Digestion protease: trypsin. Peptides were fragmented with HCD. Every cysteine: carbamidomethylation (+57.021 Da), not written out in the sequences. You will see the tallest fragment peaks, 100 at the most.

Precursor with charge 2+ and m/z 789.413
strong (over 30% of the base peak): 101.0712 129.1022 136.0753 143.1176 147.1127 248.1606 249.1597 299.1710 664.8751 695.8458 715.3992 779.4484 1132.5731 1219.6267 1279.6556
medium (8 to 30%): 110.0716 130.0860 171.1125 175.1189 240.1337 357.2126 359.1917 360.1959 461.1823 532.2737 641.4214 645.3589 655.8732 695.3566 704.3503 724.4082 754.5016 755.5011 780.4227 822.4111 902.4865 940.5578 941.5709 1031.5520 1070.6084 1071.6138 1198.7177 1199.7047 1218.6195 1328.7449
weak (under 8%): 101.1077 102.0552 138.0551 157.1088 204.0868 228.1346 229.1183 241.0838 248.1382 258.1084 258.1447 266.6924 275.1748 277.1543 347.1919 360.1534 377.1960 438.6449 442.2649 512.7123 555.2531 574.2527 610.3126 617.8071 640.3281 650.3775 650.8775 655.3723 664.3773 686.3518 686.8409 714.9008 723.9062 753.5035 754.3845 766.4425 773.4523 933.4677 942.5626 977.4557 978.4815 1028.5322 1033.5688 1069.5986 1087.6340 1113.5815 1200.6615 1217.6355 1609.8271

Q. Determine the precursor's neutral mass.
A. Neutral mass: 1576.811 Da; formula: (m/z − 1.00728) × 2.

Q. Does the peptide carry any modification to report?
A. Negative.

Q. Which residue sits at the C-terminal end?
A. The residue is lysine (K).

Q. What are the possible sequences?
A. AVQFTEEKLGQAEK - almost certain, 99%

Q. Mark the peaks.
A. 147.11 y1, 347.19 y3, 532.27 y5, 645.36 y6, 773.45 y7, 902.49 y8, 1031.55 y9, 1132.57 y10, 1279.66 y11, 640.33 y11(2+), 704.35 y12(2+), 171.11 b2, 299.17 b3, 933.47 b8, 129.10 y1-18, 130.09 y1-17, 258.14 y2-18, 695.36 y12-18(2+), 695.85 y12-17(2+), 1028.53 b9-18, 143.12 a2, 101.07 Imm-Q, 101.11 Imm-K, 102.06 Imm-E

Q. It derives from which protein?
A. Endophilin-B1 (SH3GLB1, Q9Y371), residues 22 to 35.